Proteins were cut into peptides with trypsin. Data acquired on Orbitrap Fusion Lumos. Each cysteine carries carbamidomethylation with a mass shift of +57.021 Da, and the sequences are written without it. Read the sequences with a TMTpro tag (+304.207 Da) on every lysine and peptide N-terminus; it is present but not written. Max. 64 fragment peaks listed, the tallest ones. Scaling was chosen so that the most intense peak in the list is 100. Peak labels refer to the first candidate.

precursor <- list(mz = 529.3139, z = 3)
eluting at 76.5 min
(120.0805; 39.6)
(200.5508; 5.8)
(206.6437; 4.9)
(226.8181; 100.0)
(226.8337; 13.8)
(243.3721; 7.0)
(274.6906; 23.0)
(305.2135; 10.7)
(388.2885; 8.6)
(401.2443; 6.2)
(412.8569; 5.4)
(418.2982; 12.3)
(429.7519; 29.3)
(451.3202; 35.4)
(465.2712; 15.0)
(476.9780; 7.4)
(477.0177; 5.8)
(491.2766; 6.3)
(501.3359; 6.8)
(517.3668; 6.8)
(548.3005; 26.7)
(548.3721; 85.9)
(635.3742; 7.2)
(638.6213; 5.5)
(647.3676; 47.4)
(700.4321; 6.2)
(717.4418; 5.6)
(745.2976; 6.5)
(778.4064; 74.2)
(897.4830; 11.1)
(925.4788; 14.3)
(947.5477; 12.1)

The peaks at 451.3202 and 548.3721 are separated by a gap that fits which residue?
The interval measures 97.0519 and matches proline (P), residue mass 97.0528.

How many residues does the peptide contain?
Number of residues: 9.

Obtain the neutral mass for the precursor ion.
From (m/z − 1.00728) × 3 we get 1584.920 Da.

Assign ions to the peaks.
451.3202 y1 +K
548.3721 y2 +P
274.6906 y2^2
548.3005 b3 +AGD
647.3676 b4 +V
778.4064 b5 +M
925.4788 b6 +F
897.4830 a6
120.0805 Imm-F
305.2135 tag ion

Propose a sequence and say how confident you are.
AGDVMFIPK
Confidence: 99%

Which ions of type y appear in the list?
y1 and y2.